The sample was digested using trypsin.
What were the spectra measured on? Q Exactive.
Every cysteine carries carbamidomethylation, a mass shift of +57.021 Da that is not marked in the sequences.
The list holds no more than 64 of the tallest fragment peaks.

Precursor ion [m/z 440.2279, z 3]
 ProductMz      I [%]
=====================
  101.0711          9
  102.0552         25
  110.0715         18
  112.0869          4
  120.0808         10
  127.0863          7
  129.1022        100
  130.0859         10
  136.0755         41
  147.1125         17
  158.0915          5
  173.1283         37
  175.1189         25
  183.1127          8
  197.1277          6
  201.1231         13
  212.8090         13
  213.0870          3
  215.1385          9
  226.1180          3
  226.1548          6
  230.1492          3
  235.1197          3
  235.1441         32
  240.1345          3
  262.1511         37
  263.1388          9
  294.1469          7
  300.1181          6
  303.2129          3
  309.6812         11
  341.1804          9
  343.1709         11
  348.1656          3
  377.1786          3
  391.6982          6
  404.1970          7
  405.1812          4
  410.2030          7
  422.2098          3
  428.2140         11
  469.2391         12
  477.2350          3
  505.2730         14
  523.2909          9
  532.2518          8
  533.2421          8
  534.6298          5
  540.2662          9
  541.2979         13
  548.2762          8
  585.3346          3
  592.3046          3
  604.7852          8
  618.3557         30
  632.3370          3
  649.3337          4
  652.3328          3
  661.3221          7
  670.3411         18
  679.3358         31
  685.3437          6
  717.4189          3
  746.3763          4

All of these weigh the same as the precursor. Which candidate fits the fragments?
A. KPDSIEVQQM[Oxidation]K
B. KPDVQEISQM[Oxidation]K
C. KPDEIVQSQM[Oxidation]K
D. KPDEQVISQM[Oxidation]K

Answer: A
Matched b and y ions by option: 9 for A, 5 for B, 5 for C and 5 for D.

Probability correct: 0.99
Matched peaks: 101.07 is immonium Q | 102.06 is immonium E | 129.10 is y1-H2O | 130.09 is y1-NH3 | 147.11 is y1 | 226.15 is b2 | 230.15 is y2-CH4SO | 294.15 is y2 | 300.12 is PDS internal | 341.18 is b3 | 404.20 is y3-H2O | 405.18 is y3-NH3 | 410.20 is b4-H2O | 422.21 is y3 | 428.21 is b4 | 523.29 is b5-H2O | 532.25 is y4-H2O | 533.24 is y4-NH3 | 541.30 is b5 | 585.33 is y5-CH4SO | 649.33 is y5 | 652.33 is b6-H2O | 670.34 is b6